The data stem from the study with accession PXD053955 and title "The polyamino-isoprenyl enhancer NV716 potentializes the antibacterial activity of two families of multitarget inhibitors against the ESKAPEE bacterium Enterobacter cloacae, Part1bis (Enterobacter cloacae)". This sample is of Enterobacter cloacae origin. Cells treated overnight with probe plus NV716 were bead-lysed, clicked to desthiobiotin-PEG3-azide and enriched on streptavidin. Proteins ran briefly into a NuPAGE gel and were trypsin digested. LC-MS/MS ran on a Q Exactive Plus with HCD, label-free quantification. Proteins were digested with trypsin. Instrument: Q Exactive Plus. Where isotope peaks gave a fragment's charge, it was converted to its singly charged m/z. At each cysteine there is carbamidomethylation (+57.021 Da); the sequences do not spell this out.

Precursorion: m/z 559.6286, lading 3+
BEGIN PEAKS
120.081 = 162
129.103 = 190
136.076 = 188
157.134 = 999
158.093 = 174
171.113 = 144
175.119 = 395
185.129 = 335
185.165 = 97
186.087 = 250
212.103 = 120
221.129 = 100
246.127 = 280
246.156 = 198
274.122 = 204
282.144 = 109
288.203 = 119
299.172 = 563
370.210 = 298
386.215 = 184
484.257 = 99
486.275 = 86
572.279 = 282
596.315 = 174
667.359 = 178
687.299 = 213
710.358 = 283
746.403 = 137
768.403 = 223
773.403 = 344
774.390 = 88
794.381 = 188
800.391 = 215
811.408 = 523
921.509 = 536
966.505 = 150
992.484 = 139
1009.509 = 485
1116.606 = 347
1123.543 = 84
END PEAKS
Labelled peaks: y(1) +R (175.119) | y(4) +SYK[Carbamyl] (596.315) | y(5) +N (710.358) | y(6) +T (811.408) | y(8) +PT (1009.509) | y(9) +N (1123.543) | b(2) +AI (185.129) | b(3) +N (299.172) | b(4) +A (370.210) | y(1)-NH3 (158.093) | y(6)-NH3 (794.381) | y(8)-NH3 (992.484) | b(3)-NH3 (282.144) | a(2) (157.134) | internal NA (186.087) | internal NP (212.103) | immonium Y (136.076)
Plausible peptides:
1) AINALANPTTNSYK[Carbamyl]R | 90%
PTMs: carbamylation on K14 | Chemical formula: C71H117N23O24 | Theoretical neutral mass: 1675.8642 Da | Precursor error: -0.1 ppm | Bond coverage: 9 of 14 | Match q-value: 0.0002 | Neutral mass: 1675.864 Da